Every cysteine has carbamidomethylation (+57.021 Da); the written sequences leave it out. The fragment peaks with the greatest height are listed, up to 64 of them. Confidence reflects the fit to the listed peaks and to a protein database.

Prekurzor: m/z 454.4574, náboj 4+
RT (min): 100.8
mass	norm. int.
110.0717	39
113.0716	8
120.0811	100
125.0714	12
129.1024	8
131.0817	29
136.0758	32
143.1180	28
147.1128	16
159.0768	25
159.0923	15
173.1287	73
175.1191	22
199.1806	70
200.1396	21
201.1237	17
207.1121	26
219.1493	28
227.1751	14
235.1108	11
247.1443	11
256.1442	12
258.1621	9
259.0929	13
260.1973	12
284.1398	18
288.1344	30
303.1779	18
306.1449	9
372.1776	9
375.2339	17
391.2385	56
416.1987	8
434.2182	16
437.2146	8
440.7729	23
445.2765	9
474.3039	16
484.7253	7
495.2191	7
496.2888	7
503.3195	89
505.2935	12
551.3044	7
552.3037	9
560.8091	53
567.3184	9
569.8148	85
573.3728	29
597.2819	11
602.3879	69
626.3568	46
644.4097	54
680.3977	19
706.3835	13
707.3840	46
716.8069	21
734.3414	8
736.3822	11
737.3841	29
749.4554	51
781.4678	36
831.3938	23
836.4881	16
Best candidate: PWVSDFDHPHYMAGR
Reliability: firm
Alternative assignments: none
Modifications: none | Calculated monoisotopic mass: 1813.7995 Da | Precursor error: +0.6 ppm | Intensity explained: 22% | Measured neutral mass: 1813.800 Da
Peak labels:
* 110.0717 = imm(H)
* 120.0811 = imm(F)
* 136.0758 = imm(Y)
* 159.0923 = imm(W)
* 175.1191 = y1
* 256.1442 = a2
* 284.1398 = b2
* 303.1779 = y3
* 372.1776 = internal HPH
* 416.1987 = y7^2
* 434.2182 = y4
* 484.7253 = y8^2
* 597.2819 = y5
* 716.8069 = y12^2
* 734.3414 = y6
* 831.3938 = y7

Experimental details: Sample details: organism: Gallus gallus; fraction: high-pH fraction 7. Proteins were subjected to digestion with trypsin. Mass spectrometer Q Exactive, fragmentation HCD.